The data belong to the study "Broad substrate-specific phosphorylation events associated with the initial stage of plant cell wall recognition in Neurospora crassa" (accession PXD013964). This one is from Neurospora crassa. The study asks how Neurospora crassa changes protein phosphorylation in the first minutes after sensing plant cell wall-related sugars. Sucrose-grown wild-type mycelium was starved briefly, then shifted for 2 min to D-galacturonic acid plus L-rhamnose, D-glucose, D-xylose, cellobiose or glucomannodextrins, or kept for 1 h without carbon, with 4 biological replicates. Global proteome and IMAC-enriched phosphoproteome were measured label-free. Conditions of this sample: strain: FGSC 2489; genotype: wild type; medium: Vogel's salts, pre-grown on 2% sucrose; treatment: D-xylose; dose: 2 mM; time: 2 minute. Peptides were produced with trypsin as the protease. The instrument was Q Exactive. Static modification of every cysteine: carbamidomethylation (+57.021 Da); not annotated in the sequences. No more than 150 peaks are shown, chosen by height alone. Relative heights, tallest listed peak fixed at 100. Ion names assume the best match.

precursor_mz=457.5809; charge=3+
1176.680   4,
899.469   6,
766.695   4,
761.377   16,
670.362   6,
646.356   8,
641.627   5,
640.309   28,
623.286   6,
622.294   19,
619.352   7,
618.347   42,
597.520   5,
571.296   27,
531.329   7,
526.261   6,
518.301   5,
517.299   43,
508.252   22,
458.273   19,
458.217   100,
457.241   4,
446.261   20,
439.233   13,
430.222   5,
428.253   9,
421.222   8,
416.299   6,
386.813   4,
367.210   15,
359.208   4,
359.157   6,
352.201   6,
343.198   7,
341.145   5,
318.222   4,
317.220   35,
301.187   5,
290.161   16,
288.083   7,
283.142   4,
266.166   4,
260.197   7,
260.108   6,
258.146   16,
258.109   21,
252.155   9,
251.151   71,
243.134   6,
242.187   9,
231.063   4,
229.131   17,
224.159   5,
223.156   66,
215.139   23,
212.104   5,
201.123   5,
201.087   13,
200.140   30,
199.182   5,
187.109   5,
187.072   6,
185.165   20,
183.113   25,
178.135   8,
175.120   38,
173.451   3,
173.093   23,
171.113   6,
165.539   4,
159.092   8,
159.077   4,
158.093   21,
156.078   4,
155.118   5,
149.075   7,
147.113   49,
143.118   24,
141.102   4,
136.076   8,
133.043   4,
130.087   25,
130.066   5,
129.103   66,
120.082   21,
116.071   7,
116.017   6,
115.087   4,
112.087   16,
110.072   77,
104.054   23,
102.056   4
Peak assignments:
y1 +K: 147.113
y2 +L: 260.197
y3 +G: 317.220
y4 +E: 446.261
y5 +A: 517.299
y6 +T: 618.347
b2 +HI: 251.151
b3 +T: 352.201
b4 +S: 439.233
b5 +S: 526.261
b6 +N: 640.309
y1-18: 129.103
y1-17: 130.087
y2-18: 242.187
y4-18: 428.253
b4-18: 421.222
b5-18: 508.252
b6-18: 622.294
b6-17: 623.286
a2: 223.156
int(GL-28): 143.118
int(EG-28): 159.077
int(GL): 171.113
int(TA): 173.093
int(EG): 187.072
int(AE): 201.087
int(IT): 215.139
int(AEG): 258.109
int(TAEG): 359.157
imm E: 102.056
imm H: 110.072
a2+i: 224.159
b2+i: 252.155
y3+i: 318.222
y5+i: 518.301
y6+i: 619.352
Call: HITSSNLTAEGLK (confidence 99%)
Molecular formula: C58H99N17O21
Monoisotopic mass: 1369.7201 Da
Error: +0.5 ppm
Backbone bonds with an ion: 11 of 12
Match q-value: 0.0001
Protein match: Histidine biosynthesis trifunctional protein (his-3, P07685)
Residues: 825-837
Observed mass: 1369.721 Da
Order not fixed by the main ion series: H1-I2